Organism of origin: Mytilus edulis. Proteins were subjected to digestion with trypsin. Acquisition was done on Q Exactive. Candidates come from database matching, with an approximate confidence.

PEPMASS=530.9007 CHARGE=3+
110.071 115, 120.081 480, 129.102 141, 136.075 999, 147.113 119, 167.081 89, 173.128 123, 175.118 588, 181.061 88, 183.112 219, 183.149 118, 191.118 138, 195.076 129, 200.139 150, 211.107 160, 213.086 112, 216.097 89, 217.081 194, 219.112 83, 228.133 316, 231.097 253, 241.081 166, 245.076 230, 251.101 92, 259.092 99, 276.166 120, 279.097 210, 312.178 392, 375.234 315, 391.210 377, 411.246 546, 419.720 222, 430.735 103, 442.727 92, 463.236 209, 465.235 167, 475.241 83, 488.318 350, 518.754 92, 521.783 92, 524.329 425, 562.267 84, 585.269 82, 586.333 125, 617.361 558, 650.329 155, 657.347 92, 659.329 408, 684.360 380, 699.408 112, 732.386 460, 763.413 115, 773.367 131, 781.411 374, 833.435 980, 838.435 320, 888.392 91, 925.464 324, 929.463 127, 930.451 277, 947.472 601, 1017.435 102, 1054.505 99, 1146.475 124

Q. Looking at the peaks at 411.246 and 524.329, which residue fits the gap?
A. A residue mass of 113.084, that of leucine or isoleucine (L/I), matches the observed gap of 113.083.

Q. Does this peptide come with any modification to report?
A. Yes. The peptide carries the following: carbamidomethylation on C9.

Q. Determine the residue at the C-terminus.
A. Arginine, written R.

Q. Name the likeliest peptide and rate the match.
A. EEYDESGPC(+57.02)IVHR 0.99

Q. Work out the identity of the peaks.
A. immonium H at 110.07; immonium Y at 136.08; y1 at 175.12; a2 at 231.10; b2-H2O at 241.08; b2 at 259.09; y2 at 312.18; y6 2+ at 391.21; y3 at 411.25; y7 2+ at 419.72; y8 2+ at 463.24; y9-H2O 2+ at 518.75; y4 at 524.33; y10 2+ at 585.27; y5 at 684.36; y6 at 781.41; y7 at 838.44; y8 at 925.46; y9 at 1054.51
Likely interfering peptide: FANIEEDNPSYHR, 3+, precursor 531.24. Ions: b2 at 219.11; y3 at 475.24; y5 at 659.33; y6 at 773.37; y7 at 888.39; y8 at 1017.44; y9 at 1146.48